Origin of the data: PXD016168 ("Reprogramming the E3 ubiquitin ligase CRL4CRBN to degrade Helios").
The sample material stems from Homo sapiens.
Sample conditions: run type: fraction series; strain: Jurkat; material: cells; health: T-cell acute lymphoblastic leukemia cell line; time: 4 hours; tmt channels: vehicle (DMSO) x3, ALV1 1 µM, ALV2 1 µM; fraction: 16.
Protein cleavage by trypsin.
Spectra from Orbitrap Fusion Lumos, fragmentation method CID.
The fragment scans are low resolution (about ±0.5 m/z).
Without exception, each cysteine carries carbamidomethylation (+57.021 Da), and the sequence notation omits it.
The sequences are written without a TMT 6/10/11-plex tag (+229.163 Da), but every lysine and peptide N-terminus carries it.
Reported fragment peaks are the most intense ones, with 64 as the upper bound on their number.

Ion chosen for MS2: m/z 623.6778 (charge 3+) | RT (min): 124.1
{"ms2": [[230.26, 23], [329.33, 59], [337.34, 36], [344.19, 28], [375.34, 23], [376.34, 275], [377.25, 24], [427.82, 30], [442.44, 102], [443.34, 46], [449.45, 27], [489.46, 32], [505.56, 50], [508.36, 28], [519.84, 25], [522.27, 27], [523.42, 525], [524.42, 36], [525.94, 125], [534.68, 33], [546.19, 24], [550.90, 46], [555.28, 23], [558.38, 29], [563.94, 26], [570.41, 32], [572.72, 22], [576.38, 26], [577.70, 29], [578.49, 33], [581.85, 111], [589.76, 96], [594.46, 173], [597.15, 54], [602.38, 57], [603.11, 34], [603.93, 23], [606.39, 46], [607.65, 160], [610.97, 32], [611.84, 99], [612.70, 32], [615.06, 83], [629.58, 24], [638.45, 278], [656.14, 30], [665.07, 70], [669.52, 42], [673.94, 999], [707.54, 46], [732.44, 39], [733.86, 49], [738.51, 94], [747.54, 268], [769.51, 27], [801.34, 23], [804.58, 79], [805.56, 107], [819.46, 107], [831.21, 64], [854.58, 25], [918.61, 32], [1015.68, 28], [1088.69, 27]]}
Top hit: DVNSSSPVM(+15.99)LAFK (prob. 99%)
Modified residues: oxidation on M9
Molecular formula: C77[13C]8H139N17[15N]2O25S
Theoretical neutral mass: 1868.0119 Da
Error: -0.2 ppm
Explained intensity: 61%
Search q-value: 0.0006
Residues whose order the peaks leave open: D1-N3, P7-V8
Ions assigned: y1 at 376.34, y1+i at 377.25, y2 at 523.42, y2+i at 524.42, y7^2 at 525.94, b3 at 558.38, y3-H2O at 576.38, b9^2 at 581.85, y3 at 594.46, b10^2 at 638.45, b11^2 at 673.94, y4 at 707.54, b5 at 732.44, b12-H2O^2 at 738.51, b12^2 at 747.54, b6 at 819.46, y5 at 854.58, b8 at 1015.68